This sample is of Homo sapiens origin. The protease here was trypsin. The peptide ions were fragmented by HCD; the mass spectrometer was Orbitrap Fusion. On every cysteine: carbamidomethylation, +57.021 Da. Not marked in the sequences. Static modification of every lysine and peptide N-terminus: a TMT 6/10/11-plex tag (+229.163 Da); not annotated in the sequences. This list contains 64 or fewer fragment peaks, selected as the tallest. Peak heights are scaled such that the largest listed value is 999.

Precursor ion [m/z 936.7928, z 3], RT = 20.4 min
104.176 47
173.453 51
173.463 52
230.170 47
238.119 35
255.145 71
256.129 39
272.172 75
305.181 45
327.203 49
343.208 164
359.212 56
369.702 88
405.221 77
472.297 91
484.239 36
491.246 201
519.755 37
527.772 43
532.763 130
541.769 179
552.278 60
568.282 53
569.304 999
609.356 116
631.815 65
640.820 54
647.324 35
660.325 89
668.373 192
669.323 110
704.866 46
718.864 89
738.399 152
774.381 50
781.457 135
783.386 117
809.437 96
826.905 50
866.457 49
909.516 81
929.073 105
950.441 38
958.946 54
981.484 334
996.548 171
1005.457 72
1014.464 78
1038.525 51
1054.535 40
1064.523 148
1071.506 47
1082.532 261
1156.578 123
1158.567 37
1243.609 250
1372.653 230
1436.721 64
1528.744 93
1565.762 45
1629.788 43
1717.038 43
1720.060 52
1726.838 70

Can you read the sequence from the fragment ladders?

Precursor m/z = 936.7928, charge = 3+, neutral mass = 2807.357 Da.

The y ladder begins at 19.018 (water plus a proton) and is read from the C-terminus:
y2 272.172: +253.154 = a mass that would fit P + R
y3 343.208: +71.036 = A
y5 569.304: +226.096 = a mass that would fit E + P
y6 668.373: +99.069 = V
y7 781.457: +113.084 = L/I
y8 909.516: +128.059 = Q
y9 996.548: +87.032 = S
y10 1156.578: +160.030 = C(+57.02)
y11 1243.609: +87.031 = S
y12 1372.653: +129.044 = E
y ion 1528.744: +156.091 = a mass that would fit R, or G + V
y ion 1629.788: +101.044 = T
y ion 1726.838: +97.050 = P
Difference between MH+ and the last y ion: 1081.53 = a gap, left open

b-ion ladder, read starting at the N-terminus, from a single proton (1.007):
b1 359.212: +358.205 = E with the terminal +229.16
b2 472.297: +113.085 = L/I
b3 609.356: +137.059 = H
b4 738.399: +129.043 = E
b5 809.437: +71.038 = A
b6 866.457: +57.020 = G
b7 981.484: +115.027 = D
b8 1082.532: +101.048 = T
b ion 1436.721: +354.189 = a gap, left open
b ion 1565.762: +129.041 = E

That gives ELHEAGDTPT[156.091 Da]ESCSQLV[226.096 Da]A[253.154 Da]; these steps do not settle the rest. L = Leu or Ile.

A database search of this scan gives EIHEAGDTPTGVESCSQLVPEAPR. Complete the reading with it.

GV weighs 156.090, for the gap of 156.091.
PE weighs 226.095, for the gap of 226.096.
PR weighs 253.154, for the gap of 253.154.
Whole peptide: calculated 2807.360 Da, measured 2807.357.

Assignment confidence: near certain
Ion assignments: 569.304 [y5] | 981.484 [b7] | 1082.532 [b8] | 1243.609 [y11] | 1372.653 [y12] | 491.246 [b7++] | 668.373 [y6] | 541.769 [b8++] | 996.548 [y9] | 343.208 [y3] | 738.399 [b4] | 1064.523 [b8-H2O] | 781.457 [y7] | 532.763 [b8-H2O++] | 1156.578 [y10] | 783.386 [b13++] | 609.356 [b3] | 809.437 [b5] | 1528.744 [y14] | 472.297 [b2] | 718.864 [b12++] | 660.325 [b11-H2O++] | 369.702 [b4++] | 909.516 [y8] | 1014.464 [b17++] | 405.221 [b5++] | 272.172 [y2] | 1005.457 [b17-H2O++] | 255.145 [y2-NH3] | 1726.838 [y16] | 631.815 [b10-H2O++] | 1436.721 [b12] | 552.278 [y5-NH3] | 359.212 [b1] | 640.820 [b10++] | 826.905 [b14++] | 774.381 [b13-H2O++] | 866.457 [b6] | 230.170 [tag ion] | 305.181 [b3++] | 1565.762 [b13] | 1629.788 [y15] | 1054.535 [a8] | 256.129 [internal-PTG] | 950.441 [b16++] | 484.239 [internal-PTGVE] | 238.119 [internal-PTG-H2O]